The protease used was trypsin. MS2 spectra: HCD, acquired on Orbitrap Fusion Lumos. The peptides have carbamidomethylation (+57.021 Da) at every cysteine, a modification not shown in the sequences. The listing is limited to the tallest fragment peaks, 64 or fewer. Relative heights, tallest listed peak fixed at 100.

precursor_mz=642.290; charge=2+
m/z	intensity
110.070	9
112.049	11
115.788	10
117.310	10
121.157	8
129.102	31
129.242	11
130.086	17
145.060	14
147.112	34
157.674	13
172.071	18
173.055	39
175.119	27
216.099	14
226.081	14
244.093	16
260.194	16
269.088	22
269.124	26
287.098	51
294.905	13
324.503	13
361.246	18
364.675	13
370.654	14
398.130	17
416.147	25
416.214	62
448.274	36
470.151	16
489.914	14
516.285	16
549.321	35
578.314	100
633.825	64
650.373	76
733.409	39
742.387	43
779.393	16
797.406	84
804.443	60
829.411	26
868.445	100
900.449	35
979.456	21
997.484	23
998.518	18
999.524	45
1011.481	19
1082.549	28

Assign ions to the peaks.
147.11 y1 +K | 260.19 y2 +I | 361.25 y3 +T | 448.27 y4 +S | 549.32 y5 +T | 650.37 y6 +T | 797.41 y7 +M[+15.9949] | 868.45 y8 +A | 997.48 y9 +E | 173.06 b2 +DG | 287.10 b3 +N | 416.15 b4 +E | 129.10 y1-18 | 130.09 y1-17 | 733.41 y7-64 | 779.39 y7-18 | 804.44 y8-64 | 269.09 b3-18 | 398.13 b4-18 | 470.15 b5-17 | 145.06 a2 | 172.07 internal GN | 216.10 internal NE-28 | 226.08 internal NE-18 | 244.09 internal NE

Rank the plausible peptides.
{"DGNEAM[+15.9949]TTSTIK": "99%"}
Probably mixed in: ERVASPENGAVR [z=2] - 175.12 y1 | 516.29 y5 | 742.39 y7 | 829.41 y8 | 900.45 y9 | 999.52 y10 | 1011.48 b10